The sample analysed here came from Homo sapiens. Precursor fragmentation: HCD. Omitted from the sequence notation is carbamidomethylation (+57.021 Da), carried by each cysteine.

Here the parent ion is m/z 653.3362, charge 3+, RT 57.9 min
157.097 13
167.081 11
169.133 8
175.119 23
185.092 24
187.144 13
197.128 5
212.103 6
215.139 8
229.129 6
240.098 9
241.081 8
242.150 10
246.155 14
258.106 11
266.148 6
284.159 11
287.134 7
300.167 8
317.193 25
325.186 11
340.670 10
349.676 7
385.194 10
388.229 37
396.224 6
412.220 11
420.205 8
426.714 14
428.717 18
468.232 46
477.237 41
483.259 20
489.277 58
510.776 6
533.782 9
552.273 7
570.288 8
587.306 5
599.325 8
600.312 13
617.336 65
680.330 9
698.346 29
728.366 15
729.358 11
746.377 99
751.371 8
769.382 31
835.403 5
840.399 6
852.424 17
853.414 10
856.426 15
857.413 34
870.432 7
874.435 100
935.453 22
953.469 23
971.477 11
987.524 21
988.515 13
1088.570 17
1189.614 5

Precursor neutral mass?
From (m/z − 1.00728) × 3 we get 1956.987 Da.

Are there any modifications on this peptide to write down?
No, none to report.

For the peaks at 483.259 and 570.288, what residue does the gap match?
It works out to 87.029, which fits serine (S) (residue mass 87.032).

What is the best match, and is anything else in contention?
SPVQASQATTLQEQTAAAR
Match confidence: almost certain

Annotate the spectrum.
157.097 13 a2
167.081 11 b2-H2O
169.133 8 int(PV-CO)
175.119 23 y1
185.092 24 b2
187.144 13 int(TL-CO)
197.128 5 int(PV)
212.103 6 unassigned
215.139 8 int(TL)
229.129 6 y2-NH3
240.098 9 int(QE-H2O)
241.081 8 unassigned
242.150 10 int(LQ)
246.155 14 y2
258.106 11 int(QE)
266.148 6 b3-H2O
284.159 11 b3
287.134 7 int(QAS)
300.167 8 y3-NH3
317.193 25 y3
325.186 11 int(PVQ)
340.670 10 unassigned
349.676 7 unassigned
385.194 10 unassigned
388.229 37 y4
396.224 6 int(PVQA)
412.220 11 b4
420.205 8 unassigned
426.714 14 unassigned
428.717 18 y8-H2O 2+
468.232 46 unassigned
477.237 41 unassigned
483.259 20 b5
489.277 58 y5
510.776 6 unassigned
533.782 9 unassigned
552.273 7 b6-H2O
570.288 8 b6
587.306 5 unassigned
599.325 8 y6-H2O
600.312 13 y6-NH3
617.336 65 y6
680.330 9 b7-H2O
698.346 29 b7
728.366 15 y7-H2O
729.358 11 y7-NH3
746.377 99 y7
751.371 8 b8-H2O
769.382 31 b8
835.403 5 unassigned
840.399 6 unassigned
852.424 17 b9-H2O
853.414 10 unassigned
856.426 15 y8-H2O
857.413 34 y8-NH3
870.432 7 b9
874.435 100 y8
935.453 22 unassigned
953.469 23 b10-H2O
971.477 11 b10
987.524 21 y9
988.515 13 unassigned
1088.570 17 y10
1189.614 5 y11

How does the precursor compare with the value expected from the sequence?
theoretical_mz=653.3361; error=+0.1 ppm.

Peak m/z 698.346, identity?
The peak at m/z 698.346 is assigned to b7, which represents the first 7 residues (SPVQASQ), charge 1+.

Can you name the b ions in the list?
b2, b3, b4, b5, b6, b7, b8, b9 and b10.

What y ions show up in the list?
y1, y2, y3, y4, y5, y6, y7, y8, y9, y10 and y11.